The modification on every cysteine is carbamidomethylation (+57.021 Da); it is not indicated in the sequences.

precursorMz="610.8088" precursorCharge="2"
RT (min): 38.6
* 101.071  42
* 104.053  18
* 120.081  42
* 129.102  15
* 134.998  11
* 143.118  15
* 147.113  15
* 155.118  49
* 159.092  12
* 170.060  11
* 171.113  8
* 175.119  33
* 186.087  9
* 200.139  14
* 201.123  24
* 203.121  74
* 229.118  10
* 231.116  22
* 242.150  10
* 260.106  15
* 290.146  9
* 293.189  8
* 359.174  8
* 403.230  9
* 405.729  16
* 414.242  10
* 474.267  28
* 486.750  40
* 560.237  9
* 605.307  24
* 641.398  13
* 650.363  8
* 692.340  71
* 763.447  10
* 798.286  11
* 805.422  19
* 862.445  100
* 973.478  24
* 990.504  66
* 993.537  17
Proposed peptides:
- VMQGLSMAIDR [99%]
PTMs: none
Monoisotopic mass: 1219.6053 Da
Explained intensity: 70%
Backbone bonds with an ion: 9 of 10
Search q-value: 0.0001
Order not shown by the fragments: V1-M2
Labelled peaks:
| m/z | ion |
|---|---|
| 862.445 | y8 |
| 203.121 | a2 |
| 692.340 | y6 |
| 990.504 | y9 |
| 101.071 | imm. Q |
| 486.750 | y9-H2O^2+ |
| 175.119 | y1 |
| 474.267 | y4 |
| 973.478 | y9-NH3 |
| 201.123 | internal LS |
| 605.307 | y5 |
| 231.116 | b2 |
| 805.422 | y7 |
| 104.053 | imm. M |
| 143.118 | internal GL-CO |
| 260.106 | internal MQ |
| 229.118 | internal ID |
| 290.146 | y2 |
| 403.230 | y3 |
| 186.087 | internal QG |
| 359.174 | b3 |
| 171.113 | internal GL |

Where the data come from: The sample was digested using trypsin. Spectra were recorded on Orbitrap Exploris 480 using HCD fragmentation.